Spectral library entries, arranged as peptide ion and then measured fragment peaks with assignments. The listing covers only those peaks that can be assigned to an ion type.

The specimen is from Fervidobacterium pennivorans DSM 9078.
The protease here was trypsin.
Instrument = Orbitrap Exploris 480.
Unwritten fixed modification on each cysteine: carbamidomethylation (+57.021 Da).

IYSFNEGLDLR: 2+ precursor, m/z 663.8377
120.081(21) immonium F
136.075(83) immonium Y
175.119(12) y1
207.112(11) internal SF-CO
223.107(4) internal YS-CO
235.110(3) internal SF
244.094(3) internal NE
249.159(68) a2
251.102(7) internal YS
262.119(2) internal FN
277.154(23) b2
288.202(61) y2
346.176(6) b3-H2O
364.186(7) b3
403.230(5) y3
573.334(23) y5
684.363(3) y6-H2O
702.375(12) y6
799.392(4) y7-NH3
816.419(30) y7
963.488(24) y8
1032.515(4) y9-H2O
1033.498(6) y9-NH3
1050.518(100) y9
1213.583(20) y10
Probability: 99%

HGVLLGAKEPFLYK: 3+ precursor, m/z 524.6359
120.080(14) immonium F
129.102(100) y1-H2O
130.086(24) y1-NH3
136.076(52) immonium Y
147.113(29) y1
195.088(17) b2
270.183(6) internal GVL
276.145(5) b3-H2O
294.156(19) b3
310.176(27) y2
358.215(11) internal PFL
407.240(22) b4
423.262(8) y3
453.266(11) b9(2+)
520.326(9) b5
575.327(5) b11(2+)
577.345(13) b6
620.388(7) a7
648.382(18) b7
667.380(26) y5
717.925(6) y13(2+)
778.417(11) y6-H2O
796.427(10) y6
1052.580(7) y9
Probability: 99%

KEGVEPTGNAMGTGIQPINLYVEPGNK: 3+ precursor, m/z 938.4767
129.102(30) y1-H2O
143.118(12) internal GI-CO
147.113(5) y1
171.112(8) internal GI
183.149(23) internal PI-CO
211.144(9) internal PI
228.134(6) internal IN
240.134(5) b2-H2O
242.150(5) internal IQ
261.155(5) y2
269.125(7) internal PGN
318.177(6) y3
325.187(19) internal PIN
391.198(6) internal NLY
397.222(5) y4-H2O
398.205(7) y4-NH3
414.236(6) b4
415.230(98) y4
438.271(12) internal PINL
441.210(5) internal PTGNA
492.242(7) b10(2+)
526.262(17) y5-H2O
543.277(21) b5
544.273(28) y5
601.335(9) internal PINLY
622.341(12) y11(2+)
643.341(20) y6
656.303(13) b14-H2O(2+)
665.307(9) b14(2+)
677.362(14) y12-H2O(2+)
806.405(30) y7
912.445(10) b9
919.486(13) y8
983.479(23) b10
1033.530(32) y9
1114.520(21) b11
1146.623(7) y10
1171.543(9) b12
1226.638(5) y11-NH3
1243.668(100) y11
1272.588(9) b13
1311.607(5) b14-H2O
1329.610(28) b14
1354.702(18) y12-NH3
1371.727(12) y12
1442.695(21) b15
1570.752(22) b16
Probability: 99%

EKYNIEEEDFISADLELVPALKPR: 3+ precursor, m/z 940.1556
120.081(15) immonium F
136.075(15) immonium Y
175.119(14) y1
240.134(9) b2-H2O
272.172(8) y2
274.103(9) internal SAD
341.224(17) y6(2+)
387.188(4) internal ISAD
630.326(5) b5-H2O
681.440(100) y6
780.507(21) y7
842.374(10) b14(2+)
893.591(25) y8
1022.637(20) y9
1150.494(8) b9
1250.755(9) y11
1279.554(5) b10-H2O
1297.558(10) b10
1321.786(5) y12
1408.818(14) y13
1683.745(6) b14
Probability: 99%